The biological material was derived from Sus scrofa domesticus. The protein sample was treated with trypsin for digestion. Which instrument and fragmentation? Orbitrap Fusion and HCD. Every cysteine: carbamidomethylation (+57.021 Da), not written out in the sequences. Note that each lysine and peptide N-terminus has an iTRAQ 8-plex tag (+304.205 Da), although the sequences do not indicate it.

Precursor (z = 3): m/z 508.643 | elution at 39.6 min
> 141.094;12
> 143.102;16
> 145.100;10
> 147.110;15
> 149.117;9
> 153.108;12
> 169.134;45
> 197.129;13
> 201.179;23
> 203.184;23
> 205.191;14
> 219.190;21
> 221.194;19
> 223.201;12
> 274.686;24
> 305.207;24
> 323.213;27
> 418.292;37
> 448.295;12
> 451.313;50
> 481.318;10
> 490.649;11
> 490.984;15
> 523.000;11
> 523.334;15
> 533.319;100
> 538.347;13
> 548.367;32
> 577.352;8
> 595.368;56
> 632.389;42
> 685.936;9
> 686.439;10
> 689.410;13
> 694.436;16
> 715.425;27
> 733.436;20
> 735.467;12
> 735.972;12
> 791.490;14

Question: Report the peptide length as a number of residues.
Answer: The peptide has 9 residues.

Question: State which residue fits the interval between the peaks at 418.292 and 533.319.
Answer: That is a gap of 115.027, so it matches aspartate (D) (residue mass 115.027).

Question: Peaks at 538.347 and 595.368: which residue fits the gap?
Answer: The distance between the peaks is 57.021, which fits the residue mass of glycine (G), 57.021.

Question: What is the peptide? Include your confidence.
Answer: IDVTPVGSK
Confidence in the match: 0.99

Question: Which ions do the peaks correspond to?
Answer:
451.313,y_1
538.347,y_2
595.368,y_3
694.436,y_4
791.490,y_5
418.292,b_1
533.319,b_2
632.389,b_3
733.436,b_4
577.352,y_3-H2O
715.425,b_4-H2O
169.134,int. PV-CO
197.129,int. PV

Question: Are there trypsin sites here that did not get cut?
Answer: There are none.

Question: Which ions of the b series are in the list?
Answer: b1, b2, b3 and b4.

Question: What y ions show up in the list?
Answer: y1, y2, y3, y4 and y5.

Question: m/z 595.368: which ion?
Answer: Peak m/z 595.368 -> y_3: the last 3 residues (GSK), charge 1+.